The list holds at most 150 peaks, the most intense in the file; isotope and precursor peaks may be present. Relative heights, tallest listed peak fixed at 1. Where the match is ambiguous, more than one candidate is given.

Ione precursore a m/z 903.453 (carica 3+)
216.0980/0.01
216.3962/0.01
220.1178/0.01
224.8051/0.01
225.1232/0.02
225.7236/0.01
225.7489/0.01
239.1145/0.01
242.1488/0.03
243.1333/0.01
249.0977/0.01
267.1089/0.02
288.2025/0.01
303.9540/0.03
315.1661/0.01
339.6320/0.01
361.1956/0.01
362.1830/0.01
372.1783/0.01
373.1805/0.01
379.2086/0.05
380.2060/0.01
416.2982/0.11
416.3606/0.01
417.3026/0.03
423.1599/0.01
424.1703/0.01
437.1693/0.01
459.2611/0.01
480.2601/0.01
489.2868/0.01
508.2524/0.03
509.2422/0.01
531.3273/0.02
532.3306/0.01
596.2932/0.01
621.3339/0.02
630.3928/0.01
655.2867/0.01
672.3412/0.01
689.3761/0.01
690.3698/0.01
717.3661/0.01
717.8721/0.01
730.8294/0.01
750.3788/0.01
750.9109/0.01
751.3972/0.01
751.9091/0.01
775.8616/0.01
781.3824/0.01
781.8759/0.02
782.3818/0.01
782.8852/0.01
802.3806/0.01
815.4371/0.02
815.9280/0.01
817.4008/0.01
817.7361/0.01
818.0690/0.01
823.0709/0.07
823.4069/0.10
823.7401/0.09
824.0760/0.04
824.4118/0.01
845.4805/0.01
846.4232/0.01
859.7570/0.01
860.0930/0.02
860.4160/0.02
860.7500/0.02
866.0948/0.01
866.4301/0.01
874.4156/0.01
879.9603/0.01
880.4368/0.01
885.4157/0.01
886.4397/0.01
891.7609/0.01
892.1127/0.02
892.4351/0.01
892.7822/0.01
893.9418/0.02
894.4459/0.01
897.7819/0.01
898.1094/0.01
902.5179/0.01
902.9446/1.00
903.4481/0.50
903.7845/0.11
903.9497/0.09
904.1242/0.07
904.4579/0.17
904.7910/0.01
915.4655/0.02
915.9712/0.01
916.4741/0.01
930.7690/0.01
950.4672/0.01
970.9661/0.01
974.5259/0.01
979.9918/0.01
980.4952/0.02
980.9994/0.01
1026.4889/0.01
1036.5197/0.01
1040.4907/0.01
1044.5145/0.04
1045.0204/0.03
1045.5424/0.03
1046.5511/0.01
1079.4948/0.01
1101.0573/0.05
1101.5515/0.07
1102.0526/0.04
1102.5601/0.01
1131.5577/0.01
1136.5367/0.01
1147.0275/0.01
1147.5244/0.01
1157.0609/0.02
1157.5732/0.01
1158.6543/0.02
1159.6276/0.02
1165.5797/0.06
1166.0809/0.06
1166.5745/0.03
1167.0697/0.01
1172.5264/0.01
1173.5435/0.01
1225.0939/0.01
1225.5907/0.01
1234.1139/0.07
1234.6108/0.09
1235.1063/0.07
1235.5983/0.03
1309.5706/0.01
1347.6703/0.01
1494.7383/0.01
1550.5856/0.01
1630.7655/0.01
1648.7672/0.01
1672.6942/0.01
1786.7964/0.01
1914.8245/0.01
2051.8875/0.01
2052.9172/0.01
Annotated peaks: y2 at 288.2025; y3 at 416.2982; y4 at 531.3273; y5 at 630.3928; y7 at 845.4805; y8 at 974.5259; y10 at 1158.6543; y13^2 at 750.9109; y14^2 at 815.4371; y15^2 at 879.9603; y16^2 at 915.4655; y17^2 at 979.9918; y18^2 at 1044.5145; y19^2 at 1101.0573; y20^2 at 1165.5797; y21^2 at 1234.1139; y21^3 at 823.0709; b2 at 242.1488; b3 at 379.2086; b4 at 508.2524; b5 at 621.3339; b6 at 750.3788; b8 at 950.4672; b9 at 1079.4948; b13^2 at 775.8616; b20^2 at 1147.0275; y20-17^2 at 1157.0609; y21-18^2 at 1225.0939; b2-17 at 225.1232; b3-18 at 361.1956; b3-17 at 362.1830; a4 at 480.2601; precursor-17^3 at 897.7819; internal SQ at 216.0980; internal HE-28 at 239.1145; internal EL at 243.1333; internal HE-18 at 249.0977; internal HE at 267.1089; internal SQV at 315.1661; internal ELE at 372.1783; y3 13C at 417.3026; y4 13C at 532.3306; y21^3 13C at 823.4069; y21^3 13C2 at 823.7401; y21^3 13C3 at 824.0760; precursor-17^3 13C at 898.1094; y16^2 13C at 915.9712; y16^2 13C2 at 916.4741; y17^2 13C at 980.4952; y17^2 13C2 at 980.9994; y18^2 13C at 1045.0204; y19^2 13C at 1101.5515; y19^2 13C2 at 1102.0526; y19^2 13C3 at 1102.5601; b20^2 13C at 1147.5244; y20^2 13C at 1166.0809; y20^2 13C2 at 1166.5745; y20^2 13C3 at 1167.0697; y21-18^2 13C at 1225.5907; y21^2 13C at 1234.6108; y21^2 13C2 at 1235.1063; y21^2 13C3 at 1235.5983
Putative peptide: IQHELEEAEERADIAESQVN(+0.98)KLR, probability 50%; else LQHELEEAEERADIAESQVN(+0.98)KLR, probability 50%
The I/L forms fit the peaks equally well.
Precursor neutral mass: 2707.337 Da

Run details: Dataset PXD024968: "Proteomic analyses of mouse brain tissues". The analysed material came from Mus musculus. The protein sample was treated with trypsin for digestion. How were the spectra acquired? On Q Exactive HF, using HCD.